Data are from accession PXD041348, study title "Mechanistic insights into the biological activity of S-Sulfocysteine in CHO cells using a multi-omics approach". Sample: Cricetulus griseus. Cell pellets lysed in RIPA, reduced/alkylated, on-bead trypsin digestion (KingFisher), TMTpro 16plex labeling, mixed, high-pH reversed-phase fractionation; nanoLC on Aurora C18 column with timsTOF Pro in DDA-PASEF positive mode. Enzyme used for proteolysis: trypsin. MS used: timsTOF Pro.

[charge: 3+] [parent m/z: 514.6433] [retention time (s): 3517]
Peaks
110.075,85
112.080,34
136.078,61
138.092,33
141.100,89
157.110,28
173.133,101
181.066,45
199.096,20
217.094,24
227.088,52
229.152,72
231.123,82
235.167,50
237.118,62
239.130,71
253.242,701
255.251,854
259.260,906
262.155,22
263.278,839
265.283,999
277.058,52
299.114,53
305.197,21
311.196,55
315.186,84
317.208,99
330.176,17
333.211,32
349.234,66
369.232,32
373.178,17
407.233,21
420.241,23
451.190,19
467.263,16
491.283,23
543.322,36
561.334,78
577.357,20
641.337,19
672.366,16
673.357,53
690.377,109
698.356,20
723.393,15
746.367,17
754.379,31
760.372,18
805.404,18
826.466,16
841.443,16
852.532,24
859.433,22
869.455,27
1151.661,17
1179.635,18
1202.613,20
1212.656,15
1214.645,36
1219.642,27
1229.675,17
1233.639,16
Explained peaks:
561.334: y5
690.377: y6 +E
805.404: y7 +D
157.110: y1-H2O
543.322: y5-H2O
672.366: y6-H2O
673.357: y6-NH3
Best hit: [TMTpro]-K[TMTpro]DESLVSR
How sure: 90%
PTMs: a TMTpro tag on the N-terminus and a TMTpro tag on K1; Intensity explained: 5%; Bonds covered: 3 of 7